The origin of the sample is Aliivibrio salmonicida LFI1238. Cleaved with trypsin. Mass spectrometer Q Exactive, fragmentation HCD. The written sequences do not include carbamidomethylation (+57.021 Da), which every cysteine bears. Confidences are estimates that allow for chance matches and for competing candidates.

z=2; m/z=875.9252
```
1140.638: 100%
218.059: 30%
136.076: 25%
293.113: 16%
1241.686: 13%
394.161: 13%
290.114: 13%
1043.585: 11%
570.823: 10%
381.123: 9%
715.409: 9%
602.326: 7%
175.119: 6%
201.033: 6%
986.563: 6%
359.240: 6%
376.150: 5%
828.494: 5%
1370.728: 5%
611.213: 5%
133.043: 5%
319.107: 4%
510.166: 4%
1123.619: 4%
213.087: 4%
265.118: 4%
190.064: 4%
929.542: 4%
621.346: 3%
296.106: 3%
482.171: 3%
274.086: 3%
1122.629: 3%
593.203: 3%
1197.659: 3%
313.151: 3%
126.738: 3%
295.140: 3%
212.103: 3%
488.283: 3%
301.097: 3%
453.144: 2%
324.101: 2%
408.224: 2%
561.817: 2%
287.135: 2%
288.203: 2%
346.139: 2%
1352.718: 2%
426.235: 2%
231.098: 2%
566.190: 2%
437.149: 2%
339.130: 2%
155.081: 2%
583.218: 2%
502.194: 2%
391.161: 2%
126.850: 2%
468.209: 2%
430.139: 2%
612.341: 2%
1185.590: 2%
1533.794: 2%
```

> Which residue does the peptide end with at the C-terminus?
R, that is, arginine.

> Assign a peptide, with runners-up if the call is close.
GCYETPGGTIINEALR (confidence 99%)

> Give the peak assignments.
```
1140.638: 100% [y_11]
218.059: 30% [b_2]
136.076: 25% [imm Y]
293.113: 16% [internal-YE]
1241.686: 13% [y_12]
394.161: 13% [internal-YET]
290.114: 13% [unknown]
1043.585: 11% [y_10]
570.823: 10% [y_11++]
381.123: 9% [b_3]
715.409: 9% [y_6]
602.326: 7% [y_5]
175.119: 6% [y_1]
201.033: 6% [unknown]
986.563: 6% [y_9]
359.240: 6% [y_3]
376.150: 5% [internal-YET-H2O]
828.494: 5% [y_7]
1370.728: 5% [y_13]
611.213: 5% [b_5]
133.043: 5% [imm C(cam)]
319.107: 4% [unknown]
510.166: 4% [b_4]
1123.619: 4% [y_11-NH3]
213.087: 4% [internal-ET-H2O]
265.118: 4% [internal-YE-CO]
190.064: 4% [a_2]
929.542: 4% [y_8]
621.346: 3% [y_12++]
296.106: 3% [internal-CY-CO]
482.171: 3% [a_4]
274.086: 3% [unknown]
1122.629: 3% [y_11-H2O]
593.203: 3% [b_5-H2O]
1197.659: 3% [unknown]
313.151: 3% [internal-TPGG]
126.738: 3% [unknown]
295.140: 3% [unknown]
212.103: 3% [internal-PGG]
488.283: 3% [y_4]
301.097: 3% [unknown]
453.144: 2% [internal-CYE]
324.101: 2% [internal-CY]
408.224: 2% [unknown]
561.817: 2% [y_11-H2O++]
287.135: 2% [unknown]
288.203: 2% [y_2]
346.139: 2% [unknown]
1352.718: 2% [y_13-H2O]
426.235: 2% [internal-PGGTI]
231.098: 2% [internal-ET]
566.190: 2% [unknown]
437.149: 2% [unknown]
339.130: 2% [unknown]
155.081: 2% [internal-PG]
583.218: 2% [a_5]
502.194: 2% [unknown]
391.161: 2% [unknown]
126.850: 2% [unknown]
468.209: 2% [unknown]
430.139: 2% [unknown]
612.341: 2% [y_12-H2O++]
1185.590: 2% [unknown]
1533.794: 2% [y_14]
```

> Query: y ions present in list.
y1, y2, y3, y4, y5, y6, y7, y8, y9, y10, y11, y12, y13 and y14.

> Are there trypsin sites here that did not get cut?
None.

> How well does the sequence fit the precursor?
Taking 875.9251 as the calculated m/z, the error equals +0.1 ppm.

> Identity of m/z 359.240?
That peak, m/z 359.240, is y_3: the last 3 residues (ALR), charge 1+.